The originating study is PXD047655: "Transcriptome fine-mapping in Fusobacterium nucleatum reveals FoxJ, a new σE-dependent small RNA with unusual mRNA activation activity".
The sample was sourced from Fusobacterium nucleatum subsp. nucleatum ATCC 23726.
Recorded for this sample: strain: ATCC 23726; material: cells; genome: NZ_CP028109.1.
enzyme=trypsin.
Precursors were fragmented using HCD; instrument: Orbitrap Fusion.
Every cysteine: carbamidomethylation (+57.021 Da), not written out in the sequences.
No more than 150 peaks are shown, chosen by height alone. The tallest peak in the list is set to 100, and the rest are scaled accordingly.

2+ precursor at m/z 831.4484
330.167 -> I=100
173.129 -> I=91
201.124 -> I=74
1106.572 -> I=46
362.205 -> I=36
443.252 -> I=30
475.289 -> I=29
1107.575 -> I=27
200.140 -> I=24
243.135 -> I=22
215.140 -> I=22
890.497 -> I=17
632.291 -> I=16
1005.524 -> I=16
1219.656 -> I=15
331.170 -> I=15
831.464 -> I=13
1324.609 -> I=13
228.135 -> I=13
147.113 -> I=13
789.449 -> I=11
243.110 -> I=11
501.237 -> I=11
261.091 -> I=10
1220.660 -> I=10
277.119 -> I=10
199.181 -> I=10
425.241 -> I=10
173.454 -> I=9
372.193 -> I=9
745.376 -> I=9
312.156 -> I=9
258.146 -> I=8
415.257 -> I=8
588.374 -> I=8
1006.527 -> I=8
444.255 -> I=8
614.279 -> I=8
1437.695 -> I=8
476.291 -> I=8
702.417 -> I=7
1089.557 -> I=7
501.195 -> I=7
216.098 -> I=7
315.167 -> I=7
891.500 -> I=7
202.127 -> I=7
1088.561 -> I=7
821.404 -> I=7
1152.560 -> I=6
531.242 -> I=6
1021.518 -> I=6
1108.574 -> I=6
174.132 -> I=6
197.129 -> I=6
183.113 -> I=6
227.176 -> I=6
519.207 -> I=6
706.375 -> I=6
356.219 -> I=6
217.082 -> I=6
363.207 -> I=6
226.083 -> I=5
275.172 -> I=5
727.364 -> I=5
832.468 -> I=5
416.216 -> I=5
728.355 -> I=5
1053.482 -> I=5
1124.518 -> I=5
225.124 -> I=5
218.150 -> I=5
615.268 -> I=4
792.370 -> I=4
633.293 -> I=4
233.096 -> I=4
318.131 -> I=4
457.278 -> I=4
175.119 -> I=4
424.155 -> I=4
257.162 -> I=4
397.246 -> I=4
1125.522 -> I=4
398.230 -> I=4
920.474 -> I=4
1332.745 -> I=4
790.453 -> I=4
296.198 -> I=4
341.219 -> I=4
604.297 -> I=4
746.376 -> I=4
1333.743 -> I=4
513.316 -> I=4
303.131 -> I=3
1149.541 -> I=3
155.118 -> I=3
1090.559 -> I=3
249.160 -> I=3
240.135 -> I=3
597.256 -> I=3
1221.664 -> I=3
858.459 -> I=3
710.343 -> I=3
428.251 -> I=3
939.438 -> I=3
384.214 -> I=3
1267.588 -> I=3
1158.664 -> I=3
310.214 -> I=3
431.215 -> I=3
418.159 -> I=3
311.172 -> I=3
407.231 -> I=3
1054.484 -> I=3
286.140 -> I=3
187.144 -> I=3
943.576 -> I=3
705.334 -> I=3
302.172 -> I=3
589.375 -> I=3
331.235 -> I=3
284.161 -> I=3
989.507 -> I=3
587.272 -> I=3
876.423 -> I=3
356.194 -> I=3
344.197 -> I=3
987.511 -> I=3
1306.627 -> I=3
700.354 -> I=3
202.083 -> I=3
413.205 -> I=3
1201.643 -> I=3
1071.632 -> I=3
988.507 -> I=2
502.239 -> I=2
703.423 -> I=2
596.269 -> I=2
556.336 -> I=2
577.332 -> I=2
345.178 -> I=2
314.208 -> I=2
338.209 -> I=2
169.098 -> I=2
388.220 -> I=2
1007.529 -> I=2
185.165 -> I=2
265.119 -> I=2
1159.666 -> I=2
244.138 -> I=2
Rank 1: SIELITDTSNILSQK
Chance of being right: 99%
Competing matches: nothing close
Modifications: none
Chemical formula: C71H124N18O27
Theoretical neutral mass: 1660.8883 Da
Precursor mass error: -3.7 ppm
Intensity explained: 71%
Backbone bonds with an ion: 13 of 14
Protein: Peptidase S8/S53 domain-containing protein (HMPREF0397_1983, D5RFJ8)
Protein positions: 116-130
Taxon: Fusobacterium nucleatum
Neutral mass: 1660.882 Da
Residues the ladder does not order: S1-I2
Peak assignments: 147.113 -> y(1) +K, 275.172 -> y(2) +Q, 362.205 -> y(3) +S, 475.289 -> y(4) +L, 588.374 -> y(5) +I, 702.417 -> y(6) +N, 789.449 -> y(7) +S, 890.497 -> y(8) +T, 1005.524 -> y(9) +D, 1106.572 -> y(10) +T, 1219.656 -> y(11) +I, 1332.745 -> y(12) +L, 201.124 -> b(2) +SI, 330.167 -> b(3) +E, 443.252 -> b(4) +L, 556.336 -> b(5) +I, 257.162 -> y(2)-H2O, 258.146 -> y(2)-NH3, 344.197 -> y(3)-H2O, 345.178 -> y(3)-NH3, 457.278 -> y(4)-H2O, 987.511 -> y(9)-H2O, 1088.561 -> y(10)-H2O, 1201.643 -> y(11)-H2O, 183.113 -> b(2)-H2O, 312.156 -> b(3)-H2O, 425.241 -> b(4)-H2O, 173.129 -> a(2), 302.172 -> a(3), 415.257 -> a(4), 187.144 -> int. IT-CO, 197.129 -> int. IT-H2O, 199.181 -> int. LI-CO, 200.140 -> int. NI-CO, 202.083 -> int. SN, 215.140 -> int. IT, 216.098 -> int. SQ, 217.082 -> int. TD, 225.124 -> int. IE-H2O, 227.176 -> int. LI, 228.135 -> int. NI, 243.135 -> int. IE, 296.198 -> int. ILS-H2O, 303.131 -> int. TSN, 314.208 -> int. ILS, 315.167 -> int. SNI, 318.131 -> int. TDT, 338.209 -> int. IEL-H2O, 341.219 -> int. NIL, 356.219 -> int. IEL, 416.216 -> int. TSNI, 418.159 -> int. DTSN, 428.251 -> int. SNIL, 431.215 -> int. ITDT, 174.132 -> a(2) isotope, 202.127 -> b(2) isotope, 244.138 -> int. IE isotope, 331.170 -> b(3) isotope, 363.207 -> y(3) isotope, 444.255 -> b(4) isotope, 476.291 -> y(4) isotope, 589.375 -> y(5) isotope, 703.423 -> y(6) isotope, 790.453 -> y(7) isotope, 891.500 -> y(8) isotope, 988.507 -> y(9)-H2O isotope, 989.507 -> y(9)-H2O 2nd isotope, 1006.527 -> y(9) isotope, 1007.529 -> y(9) 2nd isotope, 1089.557 -> y(10)-H2O isotope, 1090.559 -> y(10)-H2O 2nd isotope, 1107.575 -> y(10) isotope, 1108.574 -> y(10) 2nd isotope, 1220.660 -> y(11) isotope, 1221.664 -> y(11) 2nd isotope, 1333.743 -> y(12) isotope